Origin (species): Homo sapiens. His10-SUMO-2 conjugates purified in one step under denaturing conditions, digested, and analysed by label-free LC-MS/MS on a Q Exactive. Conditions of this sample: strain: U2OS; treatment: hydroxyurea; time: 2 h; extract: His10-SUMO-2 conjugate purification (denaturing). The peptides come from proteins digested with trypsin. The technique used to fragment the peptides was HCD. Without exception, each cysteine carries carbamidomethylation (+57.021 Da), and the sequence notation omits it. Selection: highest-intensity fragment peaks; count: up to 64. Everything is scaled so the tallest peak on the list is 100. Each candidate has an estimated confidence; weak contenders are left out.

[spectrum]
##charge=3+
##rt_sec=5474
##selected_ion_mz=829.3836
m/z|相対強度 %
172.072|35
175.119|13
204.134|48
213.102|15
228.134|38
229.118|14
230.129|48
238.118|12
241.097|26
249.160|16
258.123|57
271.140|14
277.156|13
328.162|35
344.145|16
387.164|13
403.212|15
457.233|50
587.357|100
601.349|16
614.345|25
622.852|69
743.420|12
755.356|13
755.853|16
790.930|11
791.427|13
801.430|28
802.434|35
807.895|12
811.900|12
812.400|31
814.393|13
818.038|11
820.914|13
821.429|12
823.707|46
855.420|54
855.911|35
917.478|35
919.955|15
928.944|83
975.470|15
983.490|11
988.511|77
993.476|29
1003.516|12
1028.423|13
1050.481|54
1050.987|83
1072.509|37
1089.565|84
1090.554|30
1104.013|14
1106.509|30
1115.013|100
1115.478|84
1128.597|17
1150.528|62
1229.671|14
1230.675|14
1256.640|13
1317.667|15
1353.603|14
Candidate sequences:
1) WAENEFSLRPIDSNTFEMN(+0.98)GK - good
2) WAENEFSLRPIDSN(+0.98)TFEMNGK - speculative
The site of the modification is ambiguous.
Precursor mass error: +2.8 ppm
Intensity explained: 39%
Cleavages seen: 11 of 20
Protein: Transcription factor ETV6 (ETV6, P41212)
Location: 72-92
Organism: Homo sapiens
Observed mass: 2485.129 Da
Labelled peaks (best match):
204.134  y2
230.129  a2
258.123  b2
387.164  b3
755.356  y13++
755.853  y13++ M+1
811.900  y14++
823.707  precursor-NH3+++
855.420  y15++
919.955  y16-H2O++
928.944  y16++
993.476  y17++
1028.423  y9
1050.481  y18++
1050.987  y18++ M+1
1106.509  y19-NH3++
1115.013  y19++
1150.528  y20++
1353.603  y12